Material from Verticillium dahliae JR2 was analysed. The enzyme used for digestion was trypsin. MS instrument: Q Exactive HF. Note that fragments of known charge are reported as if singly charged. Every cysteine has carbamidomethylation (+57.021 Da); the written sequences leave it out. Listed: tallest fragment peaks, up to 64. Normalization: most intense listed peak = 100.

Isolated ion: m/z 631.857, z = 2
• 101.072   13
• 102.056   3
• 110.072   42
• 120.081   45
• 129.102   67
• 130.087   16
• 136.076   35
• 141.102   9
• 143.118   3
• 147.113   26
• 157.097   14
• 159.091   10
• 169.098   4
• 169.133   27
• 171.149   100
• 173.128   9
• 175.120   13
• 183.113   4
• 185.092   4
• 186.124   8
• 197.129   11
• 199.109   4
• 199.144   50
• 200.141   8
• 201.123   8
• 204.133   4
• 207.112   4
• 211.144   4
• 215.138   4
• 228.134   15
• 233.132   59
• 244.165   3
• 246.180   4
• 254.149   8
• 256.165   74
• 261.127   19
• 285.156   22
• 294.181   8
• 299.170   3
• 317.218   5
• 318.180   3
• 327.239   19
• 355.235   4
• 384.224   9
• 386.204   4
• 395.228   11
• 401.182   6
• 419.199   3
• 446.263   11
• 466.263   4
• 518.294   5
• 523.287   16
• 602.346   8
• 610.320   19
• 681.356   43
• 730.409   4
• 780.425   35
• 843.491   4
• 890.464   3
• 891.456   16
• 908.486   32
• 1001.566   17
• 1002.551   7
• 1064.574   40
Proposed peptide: VVGVQVASGATFK (99%)
Modified residues: none | Elemental formula: C57H95N15O17 | Cleavages seen: 11 of 12 | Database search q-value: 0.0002
Fragment matches: a2 (171.149) | b3 (256.165) | y1-H2O (129.102) | b2 (199.144) | immonium F (120.081) | y7 (681.356) | y11 (1064.574) | y8 (780.425) | y9 (908.486) | y1 (147.113) | int GVQ (285.156) | a4 (327.239) | y6 (610.320) | y5 (523.287) | y9-NH3 (891.456) | y1-NH3 (130.087) | int VQ (228.134) | int VG (157.097) | immonium Q (101.072) | y3 (395.228) | int VGVQ (384.224) | int VQ-CO (200.141) | y2 (294.181) | b4 (355.235) | y4 (466.263) | int QVAS (386.204) | y9-H2O (890.464) | int QVA (299.170)